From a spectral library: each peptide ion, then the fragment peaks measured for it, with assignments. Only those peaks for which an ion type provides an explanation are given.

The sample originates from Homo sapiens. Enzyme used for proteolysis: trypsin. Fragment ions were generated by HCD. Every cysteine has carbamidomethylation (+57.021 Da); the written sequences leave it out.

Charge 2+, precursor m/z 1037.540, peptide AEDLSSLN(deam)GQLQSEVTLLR
173.092 <67> a2
175.118 <147> y1
201.087 <140> b2
201.123 <159> internal LS
229.118 <60> internal DL
245.077 <48> internal ED
288.203 <117> y2
298.139 <54> internal DLS-18
301.113 <31> internal N(deam)GQ
316.113 <707> b3
316.150 <127> internal DLS
401.202 <154> a4
401.287 <73> y3
414.197 <60> internal LN(deam)GQ
429.197 <127> b4
498.218 <88> b5-18
502.332 <169> y4
516.228 <69> b5
585.249 <44> b6-18
601.401 <90> y5
603.259 <50> b6
736.406 <34> y13^2
817.477 <273> y7
945.537 <200> y8
1058.617 <222> y9
1186.671 <154> y10
1243.699 <354> y11
1341.704 <125> y12-17
1358.724 <999> y12
1471.811 <229> y13
1558.839 <145> y14
1645.867 <193> y15
Reliability: 0.99

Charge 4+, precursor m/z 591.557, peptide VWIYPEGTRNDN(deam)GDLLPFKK
102.055 <228> immonium E
120.081 <178> immonium F
129.102 <713> y1-18
130.086 <114> y1-17
136.076 <899> immonium Y
147.112 <251> y1
159.092 <336> immonium W
217.134 <149> internal PF-28
245.128 <170> internal PF
258.160 <690> a2
260.168 <136> y4^2
272.176 <272> internal WI-28
275.207 <176> y2
286.155 <999> b2
300.169 <163> internal WI
373.222 <240> internal PFK
399.237 <182> b3
519.329 <811> y4
601.308 <867> y16^3
632.408 <111> y5
655.666 <163> y17^3
852.930 <235> y15^2
901.456 <879> y16^2
917.543 <131> y8
982.988 <146> y17^2
1032.558 <118> y9
Reliability: 0.95